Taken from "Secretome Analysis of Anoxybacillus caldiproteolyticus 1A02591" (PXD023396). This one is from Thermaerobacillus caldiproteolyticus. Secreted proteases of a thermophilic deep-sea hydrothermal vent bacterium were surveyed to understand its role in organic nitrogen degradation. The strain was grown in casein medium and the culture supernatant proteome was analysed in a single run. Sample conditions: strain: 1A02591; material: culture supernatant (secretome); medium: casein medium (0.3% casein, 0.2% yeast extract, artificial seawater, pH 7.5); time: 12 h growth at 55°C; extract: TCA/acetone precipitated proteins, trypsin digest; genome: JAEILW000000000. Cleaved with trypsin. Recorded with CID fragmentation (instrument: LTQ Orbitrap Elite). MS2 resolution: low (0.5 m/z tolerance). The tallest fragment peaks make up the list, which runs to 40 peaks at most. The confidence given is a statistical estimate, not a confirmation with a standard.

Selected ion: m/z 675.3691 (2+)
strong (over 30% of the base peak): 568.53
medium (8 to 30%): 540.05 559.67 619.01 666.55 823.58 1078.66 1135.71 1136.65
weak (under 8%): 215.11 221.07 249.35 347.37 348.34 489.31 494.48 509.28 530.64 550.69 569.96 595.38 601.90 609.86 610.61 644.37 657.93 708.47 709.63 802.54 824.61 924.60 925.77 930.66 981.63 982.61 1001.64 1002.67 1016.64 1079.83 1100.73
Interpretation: ITGPGTDLTFSIK - confident
Molecular formula: C61H100N14O20
Theoretical neutral mass: 1348.7238 Da
Explained intensity: 82%
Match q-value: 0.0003
From protein: Aminopeptidase (HNR31_000594, A0A7V9Z4D5)
Neutral mass: 1348.724 Da
Order not shown by the fragments: S11-K13
Marked peaks: 568.53 = y11++, 540.05 = y10++, 619.01 = y12++, 559.67 = y11-H2O++, 1135.71 = y11, 666.55 = p-H2O++, 1136.65 = y11 isotope, 823.58 = y7, 1078.66 = y10, 924.60 = y8, 708.47 = y6, 595.38 = y5, 981.63 = y9, 494.48 = y4, 824.61 = y7 isotope, 1079.83 = y10 isotope, 982.61 = y9 isotope, 509.28 = b6-H2O, 215.11 = b2, 925.77 = y8 isotope, 709.63 = y6 isotope, 347.37 = y3